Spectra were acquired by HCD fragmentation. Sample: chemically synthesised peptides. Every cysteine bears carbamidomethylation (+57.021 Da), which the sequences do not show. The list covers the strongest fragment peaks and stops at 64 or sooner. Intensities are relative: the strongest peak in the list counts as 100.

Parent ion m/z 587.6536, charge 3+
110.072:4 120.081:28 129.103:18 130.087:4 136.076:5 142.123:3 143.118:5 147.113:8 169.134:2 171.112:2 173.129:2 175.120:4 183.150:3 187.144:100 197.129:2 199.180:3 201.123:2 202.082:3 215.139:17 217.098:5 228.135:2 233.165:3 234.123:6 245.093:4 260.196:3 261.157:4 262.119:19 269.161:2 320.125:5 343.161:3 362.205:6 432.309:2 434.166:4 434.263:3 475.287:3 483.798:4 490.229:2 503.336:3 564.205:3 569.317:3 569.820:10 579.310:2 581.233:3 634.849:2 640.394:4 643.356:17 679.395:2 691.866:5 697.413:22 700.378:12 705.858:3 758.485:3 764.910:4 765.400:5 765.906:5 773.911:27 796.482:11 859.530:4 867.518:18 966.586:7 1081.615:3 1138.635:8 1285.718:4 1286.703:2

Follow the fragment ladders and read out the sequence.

For the precursor at m/z 587.6536 in charge state 3+, the neutral mass is 1759.939 Da.

y-ion series, C-terminus onward, starting at 19.018 (water plus a proton):
y1 147.113: +128.095 = K
y2 260.196: +113.083 = L/I
y4 503.336: +243.140 = possibly D + K, or R + S
y5 640.394: +137.058 = H
y6 697.413: +57.019 = G
y7 796.482: +99.069 = V
y8 867.518: +71.036 = A
y9 966.586: +99.068 = V
y10 1081.615: +115.029 = D
y11 1138.635: +57.020 = G
Gap between the last y ion and the whole peptide (MH+): 622.31 = an unresolved gap

We read the b series from the N-terminus, starting from a proton (1.007):
b2 215.139: +214.132 = possibly L/I + T
b3 362.205: +147.066 = F

The complement of y 1138.635 lies 261.11 from b 362.205: possibly F + N

Result: [gap 214.132]F[gap 261.11]GDVAVGH[gap 243.140]LK, incomplete where a mass is shown. L is written for L/I.

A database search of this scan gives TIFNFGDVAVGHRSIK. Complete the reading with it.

Gap 214.132 -> TI (214.132)
Gap 261.11 -> NF (261.111)
Gap 243.140 -> RS (243.133)
Total: 1759.937 Da calculated, 1759.939 Da from the precursor.

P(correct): 99%
Fragment annotation: 147.11 is y1; 260.20 is y2; 503.34 is y4; 640.39 is y5; 697.41 is y6; 796.48 is y7; 867.52 is y8; 434.26 is y8²⁺; 966.59 is y9; 483.80 is y9²⁺; 1081.62 is y10; 1138.64 is y11; 569.82 is y11²⁺; 643.36 is y12²⁺; 700.38 is y13²⁺; 773.91 is y14²⁺; 215.14 is b2; 362.21 is b3; 129.10 is y1-H2O; 130.09 is y1-NH3; 679.40 is y6-H2O; 475.29 is y9-NH3²⁺; 691.87 is y13-NH3²⁺; 764.91 is y14-H2O²⁺; 765.40 is y14-NH3²⁺; 197.13 is b2-H2O; 187.14 is a2; 143.12 is int VA-CO; 171.11 is int VA; 173.13 is int SI-CO; 201.12 is int SI; 228.14 is int AVG; 234.12 is int FN-CO; 262.12 is int FN; 320.13 is int FGD; 343.16 is int GDVA; 434.17 is int NFGD; 110.07 is imm H; 120.08 is imm F; 765.91 is y14-NH3²⁺ 13C